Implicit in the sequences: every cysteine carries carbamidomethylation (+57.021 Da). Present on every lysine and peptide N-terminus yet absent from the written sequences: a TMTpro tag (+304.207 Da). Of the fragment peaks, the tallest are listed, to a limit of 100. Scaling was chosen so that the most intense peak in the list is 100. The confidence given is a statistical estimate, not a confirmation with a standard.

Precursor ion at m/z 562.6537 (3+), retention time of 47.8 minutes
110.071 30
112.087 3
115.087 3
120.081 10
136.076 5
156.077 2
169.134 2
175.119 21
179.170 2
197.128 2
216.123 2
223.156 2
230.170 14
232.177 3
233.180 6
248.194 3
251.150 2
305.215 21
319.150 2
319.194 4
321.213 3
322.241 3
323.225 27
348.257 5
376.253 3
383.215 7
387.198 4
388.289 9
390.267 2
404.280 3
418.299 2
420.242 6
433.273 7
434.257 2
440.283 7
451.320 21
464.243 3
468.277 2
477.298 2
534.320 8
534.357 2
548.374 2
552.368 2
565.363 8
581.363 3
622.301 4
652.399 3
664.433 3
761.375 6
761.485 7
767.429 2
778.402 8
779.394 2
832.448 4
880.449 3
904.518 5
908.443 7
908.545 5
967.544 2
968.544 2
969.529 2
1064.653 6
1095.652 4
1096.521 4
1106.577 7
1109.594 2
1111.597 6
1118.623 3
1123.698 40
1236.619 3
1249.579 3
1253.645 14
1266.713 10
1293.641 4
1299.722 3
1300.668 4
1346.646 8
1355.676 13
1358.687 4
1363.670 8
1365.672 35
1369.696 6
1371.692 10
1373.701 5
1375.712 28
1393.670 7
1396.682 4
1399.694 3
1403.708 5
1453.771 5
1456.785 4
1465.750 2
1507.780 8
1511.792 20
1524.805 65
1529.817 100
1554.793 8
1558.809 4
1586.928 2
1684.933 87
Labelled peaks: 451.320 is y1 +K, 565.363 is y2 +N, 664.433 is y3 +V, 761.485 is y4 +P, 908.545 is y5 +F, 1064.653 is y6 +R, 1266.713 is y8 +SD, 420.242 is b1 +D, 622.301 is b3 +SD, 778.402 is b4 +R, 761.375 is b4-NH3, 908.443 is b5-NH3, 112.087 is Imm-R-NH3, 120.081 is Imm-F, 305.215 is intact tag
Putative peptide: DSDRFPVNK
Estimated confidence: fairly high, 90%
Other possibilities: nothing close
Mods: only the fixed ones; Calculated mass: 1684.9394 Da; Explained intensity: 14%; Bond coverage: 7 of 8; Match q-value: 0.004; Source protein: Receptor-type tyrosine-protein phosphatase zeta (Ptprz1, Q62656); Residues: 1439-1447; Residues the ladder does not order: S2-D3

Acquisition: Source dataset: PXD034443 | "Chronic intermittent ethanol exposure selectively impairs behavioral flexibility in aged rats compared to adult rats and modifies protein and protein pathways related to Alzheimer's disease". Sample origin: Rattus norvegicus. Conditions of this sample: material: hippocampus; time: young adult (8 weeks old at start); tmt mix: ethanol gavage and water gavage rats; fraction: 1. The protease used was trypsin. Mass spectrometer used: Q Exactive HF.